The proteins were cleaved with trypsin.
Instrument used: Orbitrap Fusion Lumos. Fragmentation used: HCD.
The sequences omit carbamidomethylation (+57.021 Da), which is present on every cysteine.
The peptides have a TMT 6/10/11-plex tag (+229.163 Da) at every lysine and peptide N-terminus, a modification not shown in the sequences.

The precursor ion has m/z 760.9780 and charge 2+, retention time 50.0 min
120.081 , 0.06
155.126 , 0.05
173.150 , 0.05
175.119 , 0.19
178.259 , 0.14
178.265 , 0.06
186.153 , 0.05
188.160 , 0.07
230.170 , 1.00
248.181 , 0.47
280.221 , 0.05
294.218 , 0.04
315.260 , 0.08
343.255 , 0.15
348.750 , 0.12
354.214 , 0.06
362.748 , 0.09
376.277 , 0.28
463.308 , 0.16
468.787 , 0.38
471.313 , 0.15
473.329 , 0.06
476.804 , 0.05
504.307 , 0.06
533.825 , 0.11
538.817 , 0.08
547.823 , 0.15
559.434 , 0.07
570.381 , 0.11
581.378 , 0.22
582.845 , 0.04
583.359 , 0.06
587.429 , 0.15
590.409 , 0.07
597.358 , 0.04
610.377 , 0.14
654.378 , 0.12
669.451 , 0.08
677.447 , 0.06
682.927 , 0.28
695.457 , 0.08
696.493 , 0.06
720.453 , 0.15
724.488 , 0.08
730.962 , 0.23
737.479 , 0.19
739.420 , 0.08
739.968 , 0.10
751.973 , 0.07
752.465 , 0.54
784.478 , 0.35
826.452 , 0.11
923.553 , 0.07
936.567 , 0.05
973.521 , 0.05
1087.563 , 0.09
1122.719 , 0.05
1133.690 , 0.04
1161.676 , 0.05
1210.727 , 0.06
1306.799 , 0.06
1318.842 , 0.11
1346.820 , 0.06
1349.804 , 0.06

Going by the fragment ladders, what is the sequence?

The precursor sits at m/z 760.9780 with charge 2+, so the neutral mass is 1519.941 Da.

y ladder (C-terminus first), start = water + proton (19.018):
y1 175.119: +156.101 = R
y? 581.378: +406.259 = an open gap
y? 737.479: +156.101 = R
The whole peptide (MH+) lies 783.47 above the last y ion, matching an open gap

The b ions, taken from the N-terminus, build up from a proton (1.007):
b1 343.255: +342.248 = L/I with the terminal +229.16
b2 471.313: +128.058 = Q
b3 570.381: +99.068 = V
b4 669.451: +99.070 = V
b5 784.478: +115.027 = D

Together the steps give LQVVDR<406.259>R, with each open stretch written as its mass. Read L as L or I.

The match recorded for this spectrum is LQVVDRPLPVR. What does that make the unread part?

- PLPV: calculated 406.258, observed 406.259
Calculated mass 1519.940 Da; observed 1519.941 Da.

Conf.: firm, 99%
Fragment ions: 175.119 = y1; 230.170 = tag ion; 315.260 = a1; 343.255 = b1; 354.214 = y3-17; 471.313 = b2; 570.381 = b3; 581.378 = y5; 669.451 = b4; 720.453 = y6-17; 737.479 = y6; 751.973 = p-18^2+; 752.465 = p-17^2+; 784.478 = b5; 923.553 = b6-17; 1133.690 = b8-17; 1161.676 = y10-17
Likely co-fragmented peptide: KHPDASVNFSEFSK/3 at m/z 760.76, with 376.277 = y1; 463.308 = y2; 610.377 = y3; 724.488 = b2; 739.420 = y4; 826.452 = y5; 936.567 = b4; 973.521 = y6; 1087.563 = y7